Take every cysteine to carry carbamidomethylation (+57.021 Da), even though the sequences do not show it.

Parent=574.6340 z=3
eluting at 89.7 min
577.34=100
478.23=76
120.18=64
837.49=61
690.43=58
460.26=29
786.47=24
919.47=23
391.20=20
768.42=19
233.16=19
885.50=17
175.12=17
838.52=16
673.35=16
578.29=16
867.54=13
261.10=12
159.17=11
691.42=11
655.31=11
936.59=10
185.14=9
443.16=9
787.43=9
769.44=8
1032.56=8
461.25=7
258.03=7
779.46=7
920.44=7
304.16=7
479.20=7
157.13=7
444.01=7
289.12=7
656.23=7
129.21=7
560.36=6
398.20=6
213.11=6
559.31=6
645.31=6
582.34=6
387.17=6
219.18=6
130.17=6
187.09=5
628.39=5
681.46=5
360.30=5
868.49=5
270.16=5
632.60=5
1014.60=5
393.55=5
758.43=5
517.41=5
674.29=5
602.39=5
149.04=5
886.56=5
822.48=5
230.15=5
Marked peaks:
175.12  y1 +R
304.16  y2 +E
391.20  y3 +S
478.23  y4 +S
577.34  y5 +V
690.43  y6 +L
837.49  y7 +F
936.59  y8 +V
258.03  b2 +WA
387.17  b3 +E
602.39  b6 +GTG
673.35  b7 +A
786.47  b8 +L
885.50  b9 +V
443.16  b9²⁺
1032.56  b10 +F
157.13  y1-H2O
559.31  y5-H2O
560.36  y5-NH3
655.31  b7-H2O
867.54  b9-H2O
230.15  a2
645.31  a7
768.42  y15²⁺ or b8-H2O
120.18  immonium F
159.17  immonium W
479.20  y4 isotope
578.29  y5 isotope
674.29  b7 isotope
691.42  y6 isotope
787.43  b8 isotope
838.52  y7 isotope
868.49  b9-H2O isotope
886.56  b9 isotope
Best hit: WAEGTGALVFLVSSER [0.99]
Modifications: none
Chemical formula: C78H120N20O24
Monoisotopic mass: 1720.8784 Da
Intensity explained: 74%
Observed mass: 1720.880 Da
Residues whose order the peaks leave open: W1-A2, G4-G6

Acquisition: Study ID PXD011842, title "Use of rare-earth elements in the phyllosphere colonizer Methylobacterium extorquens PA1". The origin of the sample is Methylorubrum extorquens PA1. Conditions of this sample: strain: PA1; material: bacterial cells. Protease for the digest: trypsin. Spectra were acquired by HCD fragmentation; the instrument was Orbitrap Fusion. Fragment masses are of low resolution, good to about 0.5 m/z.